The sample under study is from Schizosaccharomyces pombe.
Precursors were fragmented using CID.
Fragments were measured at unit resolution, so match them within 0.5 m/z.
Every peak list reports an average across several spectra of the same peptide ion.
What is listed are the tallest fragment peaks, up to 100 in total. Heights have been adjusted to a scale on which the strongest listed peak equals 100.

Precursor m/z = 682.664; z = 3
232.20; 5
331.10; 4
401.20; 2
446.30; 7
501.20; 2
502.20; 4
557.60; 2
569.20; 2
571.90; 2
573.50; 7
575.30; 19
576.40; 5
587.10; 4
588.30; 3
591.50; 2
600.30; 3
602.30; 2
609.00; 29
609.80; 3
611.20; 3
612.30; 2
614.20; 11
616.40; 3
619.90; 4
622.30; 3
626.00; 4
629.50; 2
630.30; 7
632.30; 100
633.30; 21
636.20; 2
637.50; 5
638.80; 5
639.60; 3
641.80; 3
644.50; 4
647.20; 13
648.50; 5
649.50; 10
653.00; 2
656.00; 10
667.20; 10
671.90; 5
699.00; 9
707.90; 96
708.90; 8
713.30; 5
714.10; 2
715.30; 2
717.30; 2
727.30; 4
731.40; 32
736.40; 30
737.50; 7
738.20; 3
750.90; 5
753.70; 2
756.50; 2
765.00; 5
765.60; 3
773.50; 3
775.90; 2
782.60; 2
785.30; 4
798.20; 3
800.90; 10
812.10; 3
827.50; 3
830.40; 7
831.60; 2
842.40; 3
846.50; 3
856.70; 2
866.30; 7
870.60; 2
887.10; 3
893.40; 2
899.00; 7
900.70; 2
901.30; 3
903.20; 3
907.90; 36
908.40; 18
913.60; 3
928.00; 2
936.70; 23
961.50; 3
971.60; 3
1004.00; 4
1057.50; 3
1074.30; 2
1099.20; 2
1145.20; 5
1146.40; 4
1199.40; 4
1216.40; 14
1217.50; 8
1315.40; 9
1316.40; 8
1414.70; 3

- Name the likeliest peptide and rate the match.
  DSLWQSEDLAAVVGEDVGR
P(correct): 99%

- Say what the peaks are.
  y_2	232.20
y_4	446.30
y_5	575.30
y_6	632.30
y_7	731.40
y_8	830.40
b_4	502.20
b_5	630.30
b_6	717.30
b_7	846.50
b_8	961.50
b_11 2+	609.00
b_13	1414.70
b_13 2+	707.90
b_14 2+	736.40
b_15 2+	800.90
b_17 2+	907.90
b_18 2+	936.70
y_6-H2O	614.20
b_9-NH3	1057.50
b_12-H2O 2+	649.50
b_13-H2O 2+	699.00
y_5 isotope	576.40
y_6 isotope	633.30
y_8 isotope	831.60

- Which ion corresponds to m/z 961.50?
  m/z 961.50 represents b_8, namely the first 8 residues (DSLWQSED), charge 1+.

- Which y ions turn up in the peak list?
  y2, y4, y5, y6, y7 and y8.